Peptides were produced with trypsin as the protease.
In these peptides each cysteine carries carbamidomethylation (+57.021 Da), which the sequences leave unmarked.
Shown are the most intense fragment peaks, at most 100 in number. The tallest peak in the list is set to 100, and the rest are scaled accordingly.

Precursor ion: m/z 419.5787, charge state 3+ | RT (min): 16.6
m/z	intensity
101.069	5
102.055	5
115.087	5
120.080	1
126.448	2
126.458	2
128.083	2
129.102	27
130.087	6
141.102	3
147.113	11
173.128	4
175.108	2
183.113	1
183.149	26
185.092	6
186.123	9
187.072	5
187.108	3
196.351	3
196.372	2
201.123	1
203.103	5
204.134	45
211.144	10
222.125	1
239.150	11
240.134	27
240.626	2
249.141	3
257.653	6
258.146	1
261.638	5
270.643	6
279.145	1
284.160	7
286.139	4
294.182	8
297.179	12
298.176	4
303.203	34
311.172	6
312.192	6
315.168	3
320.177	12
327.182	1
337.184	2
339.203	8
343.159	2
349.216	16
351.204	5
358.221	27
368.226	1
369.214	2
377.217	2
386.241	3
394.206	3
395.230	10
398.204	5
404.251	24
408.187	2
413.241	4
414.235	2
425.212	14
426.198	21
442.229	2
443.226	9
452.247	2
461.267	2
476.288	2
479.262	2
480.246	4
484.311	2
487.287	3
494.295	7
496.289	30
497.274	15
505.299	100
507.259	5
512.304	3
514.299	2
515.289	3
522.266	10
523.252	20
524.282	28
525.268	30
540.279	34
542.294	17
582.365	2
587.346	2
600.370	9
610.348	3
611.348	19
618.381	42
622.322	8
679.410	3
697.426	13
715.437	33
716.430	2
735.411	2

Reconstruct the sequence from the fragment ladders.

The precursor sits at m/z 419.5787 with charge 3+, so the neutral mass is 1255.714 Da.

y series, C-terminal residue first, counted from water plus a proton (19.018):
y1 147.113: +128.095 = K
y2 204.134: +57.021 = G
y3 303.203: +99.069 = V
y4 404.251: +101.048 = T
y5 505.299: +101.048 = T
y6 618.381: +113.082 = L/I
y7 715.437: +97.056 = P
Interval from the last y ion to the full peptide (MH+): 541.28 = residues not identified by this step

The b ions, taken from the N-terminus, build up from a proton (1.007):
b 443.226: +442.219 = residues not identified by this step
b 542.294: +99.068 = V

Combined: [442.219 Da]VPLTTVGK. These steps give only the mass of each gap. Mass does not tell L from I, so L stands for either.

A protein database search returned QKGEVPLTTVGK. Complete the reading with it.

442.219 Da is QKGE, whose residues add up to 442.218.
Total: 1255.714 Da calculated, 1255.714 Da from the precursor.

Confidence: 99%
Peak identities:
a1 101.07
immonium E 102.06
b2-H2O^2+ 120.08
y1-H2O 129.10
y1-NH3 130.09
y1 147.11
int(TV-CO) 173.13
int(TT-CO) 175.11
int(TV-H2O) 183.11
int(PL-CO) 183.15
int(TT-H2O) 185.09
y2-H2O 186.12
int(GE) 187.07
y2-NH3 187.11
int(TV) 201.12
int(TT) 203.10
y2 204.13
int(PL) 211.14
b2-H2O 239.15
b2-NH3 240.13
int(TVG) 258.15
int(GEV) 286.14
int(PLT-H2O) 294.18
y3 303.20
b6-H2O^2+ 311.17
int(PLT) 312.19
int(KGE) 315.17
b6^2+ 320.18
y7-H2O^2+ 349.22
y7^2+ 358.22
y4-H2O 386.24
y4 404.25
int(PLTT) 413.24
int(KGEV) 414.24
b4-H2O 425.21
b4-NH3 426.20
b4 443.23
y5-H2O 487.29
y5 505.30
a5 514.30
b5-H2O 524.28
b5-NH3 525.27
b5 542.29
y6-H2O 600.37
y6 618.38
b6-NH3 622.32
y7-H2O 697.43
y7 715.44
b7-NH3 735.41